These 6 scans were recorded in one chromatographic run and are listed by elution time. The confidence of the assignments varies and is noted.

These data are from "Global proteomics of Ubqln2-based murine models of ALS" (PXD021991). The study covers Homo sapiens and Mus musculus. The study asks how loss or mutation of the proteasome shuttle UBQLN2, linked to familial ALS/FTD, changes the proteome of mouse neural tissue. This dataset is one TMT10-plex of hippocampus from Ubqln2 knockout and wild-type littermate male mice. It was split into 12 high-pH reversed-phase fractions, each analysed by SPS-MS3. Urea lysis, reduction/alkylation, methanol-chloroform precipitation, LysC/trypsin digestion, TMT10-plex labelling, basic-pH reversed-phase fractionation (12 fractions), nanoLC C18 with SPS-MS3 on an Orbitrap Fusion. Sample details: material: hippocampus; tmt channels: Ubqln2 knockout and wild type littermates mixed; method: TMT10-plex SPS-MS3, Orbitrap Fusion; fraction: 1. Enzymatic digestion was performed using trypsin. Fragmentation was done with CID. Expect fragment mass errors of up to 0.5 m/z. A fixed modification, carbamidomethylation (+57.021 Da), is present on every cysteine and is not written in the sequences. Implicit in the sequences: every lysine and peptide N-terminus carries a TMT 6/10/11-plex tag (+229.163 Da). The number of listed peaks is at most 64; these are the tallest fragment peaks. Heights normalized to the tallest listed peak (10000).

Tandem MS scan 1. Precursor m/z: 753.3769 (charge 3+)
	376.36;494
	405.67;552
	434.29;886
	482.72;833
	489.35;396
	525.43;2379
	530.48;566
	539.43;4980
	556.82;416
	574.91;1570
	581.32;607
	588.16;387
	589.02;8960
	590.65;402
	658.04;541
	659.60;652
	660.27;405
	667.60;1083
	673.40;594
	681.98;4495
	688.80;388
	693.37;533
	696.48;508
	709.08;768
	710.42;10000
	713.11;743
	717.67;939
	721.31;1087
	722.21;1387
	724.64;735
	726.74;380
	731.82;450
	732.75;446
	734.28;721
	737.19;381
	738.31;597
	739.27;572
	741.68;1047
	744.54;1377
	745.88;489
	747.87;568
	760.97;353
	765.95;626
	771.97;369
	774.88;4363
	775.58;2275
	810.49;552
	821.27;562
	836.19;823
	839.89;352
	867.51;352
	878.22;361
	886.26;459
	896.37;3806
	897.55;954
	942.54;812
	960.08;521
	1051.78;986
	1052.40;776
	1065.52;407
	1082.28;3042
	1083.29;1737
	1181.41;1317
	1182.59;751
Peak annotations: 896.37: y9 | 1082.28: y10 +W | 1181.41: y11 +V | 696.48: y13^2 +PI | 775.58: y15^2 +TG | 581.32: b3 +VDH | 810.49: b5 +QT | 867.51: b6 +G | 434.29: b6^2 | 482.72: b7^2 +P | 539.43: b8^2 +I | 589.02: b9^2 +V | 681.98: b10^2 +W | 774.88: b12^2 +GE | 1051.78: b18^2 | 821.27: y8-H2O | 710.42: b11^2 or y7 | 897.55: y9 isotope | 1083.29: y10 isotope | 1182.59: y11 isotope
Putative peptide: VDHQTGPIVWGEPGTNGQH (confidence 99%)

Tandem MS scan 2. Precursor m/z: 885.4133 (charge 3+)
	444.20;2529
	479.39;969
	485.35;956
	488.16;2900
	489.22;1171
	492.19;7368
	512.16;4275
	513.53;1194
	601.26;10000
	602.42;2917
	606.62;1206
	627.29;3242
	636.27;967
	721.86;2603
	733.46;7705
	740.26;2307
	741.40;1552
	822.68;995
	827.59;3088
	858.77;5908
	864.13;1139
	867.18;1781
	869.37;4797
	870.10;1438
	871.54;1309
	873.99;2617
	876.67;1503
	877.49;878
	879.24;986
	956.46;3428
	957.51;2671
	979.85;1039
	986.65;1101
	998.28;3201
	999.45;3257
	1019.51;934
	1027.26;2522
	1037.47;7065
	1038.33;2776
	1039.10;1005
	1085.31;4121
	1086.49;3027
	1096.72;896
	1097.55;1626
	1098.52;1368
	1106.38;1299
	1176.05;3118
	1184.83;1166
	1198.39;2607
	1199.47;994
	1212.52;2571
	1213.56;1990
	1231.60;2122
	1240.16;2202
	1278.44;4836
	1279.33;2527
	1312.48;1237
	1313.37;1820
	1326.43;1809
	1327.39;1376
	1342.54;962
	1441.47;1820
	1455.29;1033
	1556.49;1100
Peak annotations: 512.16: y4 | 627.29: y5 +D | 740.26: y6 +I | 869.37: y7 +E | 998.28: y8 +E | 1097.55: y9 +V | 1212.52: y10 +D | 606.62: y10^2 | 1027.26: y17^2 | 488.16: b2 +EE | 601.26: b3 +I | 956.46: b6 +PEE | 1085.31: b7 +E | 1198.39: b8 +L | 1312.48: b9 +N | 1441.47: b10 +E | 1556.49: b11 +D | 1240.16: b19^2 | 879.24: parent-H2O^3 | 489.22: b2 isotope | 602.42: b3 isotope | 1086.49: b7 isotope | 1098.52: y9 isotope | 1199.47: b8 isotope | 1213.56: y10 isotope
Putative peptide: EEIPEEELNEDVEEIDHAER with an M+1 precursor (confidence 50%); alternatively EEIPEEELN(+0.98)EDVEEIDHAER (confidence 20%)

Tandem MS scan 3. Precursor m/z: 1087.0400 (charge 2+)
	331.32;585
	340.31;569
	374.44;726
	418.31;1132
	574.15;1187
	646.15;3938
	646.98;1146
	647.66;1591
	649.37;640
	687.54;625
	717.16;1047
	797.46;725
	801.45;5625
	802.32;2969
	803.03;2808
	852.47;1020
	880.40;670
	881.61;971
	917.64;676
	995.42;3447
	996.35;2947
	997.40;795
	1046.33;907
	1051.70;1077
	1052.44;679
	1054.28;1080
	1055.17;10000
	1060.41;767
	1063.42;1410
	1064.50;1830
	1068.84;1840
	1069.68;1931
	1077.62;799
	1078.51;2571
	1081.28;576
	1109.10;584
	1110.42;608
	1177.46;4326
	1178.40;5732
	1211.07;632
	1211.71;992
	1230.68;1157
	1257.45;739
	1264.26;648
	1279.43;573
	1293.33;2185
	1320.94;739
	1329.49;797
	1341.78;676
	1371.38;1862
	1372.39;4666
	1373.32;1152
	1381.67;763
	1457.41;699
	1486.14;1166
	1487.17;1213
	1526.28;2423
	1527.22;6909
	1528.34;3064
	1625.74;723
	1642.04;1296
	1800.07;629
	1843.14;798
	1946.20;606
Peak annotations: 574.15: y5 | 801.45: y7 +NI | 1063.42: y9 +FD | 1178.40: y10 +N(+0.98) | 1293.33: y11 +D | 647.66: y11^2 | 1527.22: y13 +AY | 418.31: b2 +TS | 646.15: b4 +ID | 717.16: b5 +A | 880.40: b6 +Y | 995.42: b7 +D | 1110.42: b8 +N(+0.98) | 1257.45: b9 +F | 1372.39: b10 +D | 1046.33: y9-NH3 | 1625.74: y14-NH3 | 852.47: a6 | 646.98: b4 isotope | 802.32: y7 isotope | 1373.32: b10 isotope | 1528.34: y13 isotope
Putative peptide: TSIDAYDN(+0.98)FDNISLAQR (confidence 90%); alternatively TSIDAYDNFDN(+0.98)ISLAQR (confidence 5%)

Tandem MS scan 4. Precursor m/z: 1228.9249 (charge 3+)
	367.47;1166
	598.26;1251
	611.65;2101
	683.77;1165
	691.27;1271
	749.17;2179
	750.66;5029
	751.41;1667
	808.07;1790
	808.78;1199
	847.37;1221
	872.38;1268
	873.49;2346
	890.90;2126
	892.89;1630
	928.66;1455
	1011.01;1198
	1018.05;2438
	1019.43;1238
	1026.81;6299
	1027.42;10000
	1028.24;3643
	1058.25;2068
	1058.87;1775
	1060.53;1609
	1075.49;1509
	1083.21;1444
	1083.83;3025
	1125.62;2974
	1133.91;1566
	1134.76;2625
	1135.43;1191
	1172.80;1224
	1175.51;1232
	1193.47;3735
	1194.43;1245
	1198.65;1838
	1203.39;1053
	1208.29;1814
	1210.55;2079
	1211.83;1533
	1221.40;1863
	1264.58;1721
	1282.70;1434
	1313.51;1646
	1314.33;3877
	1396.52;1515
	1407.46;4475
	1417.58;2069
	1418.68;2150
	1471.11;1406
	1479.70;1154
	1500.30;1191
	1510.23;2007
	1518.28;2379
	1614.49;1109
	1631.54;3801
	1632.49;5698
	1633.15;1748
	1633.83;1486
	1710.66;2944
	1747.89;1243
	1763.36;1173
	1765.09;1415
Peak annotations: 691.27: y6 | 1264.58: y15 | 1027.42: y25^2 | 1083.83: y26^2 +L | 1133.91: y27^2 +T | 1313.51: y30^2 +YPV | 1471.11: y32^2 +QW | 872.38: b5 | 1058.25: b6 +W | 1221.40: b7 +Y | 1417.58: b9 +PV | 1631.54: b11 +TL | 1210.55: b21^2 | 1282.70: b23^2 +GS | 1396.52: b27^2 | 1203.39: b7-H2O | 1193.47: a7 | 1710.66: y21 or b12-H2O | 1418.68: b9 isotope
Putative peptide: HFTEQWYPVTLPTGSGGSGGMGSGGGGGSGGGSGGK with an M+1 precursor (confidence 90%)

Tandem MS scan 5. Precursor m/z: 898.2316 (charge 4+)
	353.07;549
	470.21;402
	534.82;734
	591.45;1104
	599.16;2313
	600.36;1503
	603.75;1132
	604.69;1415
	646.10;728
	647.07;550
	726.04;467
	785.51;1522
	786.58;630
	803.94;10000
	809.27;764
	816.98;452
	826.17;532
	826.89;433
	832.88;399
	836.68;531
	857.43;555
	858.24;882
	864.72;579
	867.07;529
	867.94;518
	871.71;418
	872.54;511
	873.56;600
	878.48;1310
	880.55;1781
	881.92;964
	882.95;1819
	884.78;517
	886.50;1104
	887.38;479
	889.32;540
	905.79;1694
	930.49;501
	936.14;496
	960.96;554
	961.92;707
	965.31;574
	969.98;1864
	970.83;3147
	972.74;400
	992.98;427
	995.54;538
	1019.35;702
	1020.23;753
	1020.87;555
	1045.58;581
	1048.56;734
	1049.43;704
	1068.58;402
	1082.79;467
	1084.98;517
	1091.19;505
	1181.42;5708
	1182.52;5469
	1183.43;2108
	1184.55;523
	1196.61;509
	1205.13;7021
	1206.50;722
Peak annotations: 905.79: y14^2 | 969.98: y15^2 +E | 1205.13: y20^2 | 785.51: b5 | 1068.58: b8 +PDA | 1181.42: b9 +I | 591.45: b9^2 | 881.92: b15-H2O^2 or b15-NH3^2 | 786.58: b5 isotope
Putative peptide: ELQNAPDAIPESGVEPPPLDTAWVEATRK with an M+1 precursor (confidence 99%)

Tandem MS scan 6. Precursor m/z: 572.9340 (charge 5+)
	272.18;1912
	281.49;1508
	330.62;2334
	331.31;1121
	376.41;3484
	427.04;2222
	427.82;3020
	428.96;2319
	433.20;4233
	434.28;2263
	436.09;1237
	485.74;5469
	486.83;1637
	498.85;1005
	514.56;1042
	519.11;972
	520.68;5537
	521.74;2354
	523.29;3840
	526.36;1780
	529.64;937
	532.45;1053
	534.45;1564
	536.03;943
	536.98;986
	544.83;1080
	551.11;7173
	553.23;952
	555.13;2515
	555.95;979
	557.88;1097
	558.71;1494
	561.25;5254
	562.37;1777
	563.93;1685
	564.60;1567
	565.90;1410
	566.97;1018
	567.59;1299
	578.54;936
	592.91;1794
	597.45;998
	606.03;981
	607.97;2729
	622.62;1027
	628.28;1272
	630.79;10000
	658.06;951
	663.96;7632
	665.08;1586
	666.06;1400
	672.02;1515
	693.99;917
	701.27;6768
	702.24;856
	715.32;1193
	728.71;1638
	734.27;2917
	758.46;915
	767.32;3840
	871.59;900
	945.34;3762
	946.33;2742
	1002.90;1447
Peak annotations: 376.41: y1 +K | 433.20: y2 +G | 561.25: y3 +Q | 630.79: y16^3 | 663.96: y17^3 +V | 758.46: b5 | 871.59: b6 +L | 945.34: y16^2 or b16^2 | 562.37: y3 isotope
Putative peptide: NITLSLVANPSHLEAVDPVVQGK with an M+1 precursor (confidence 95%)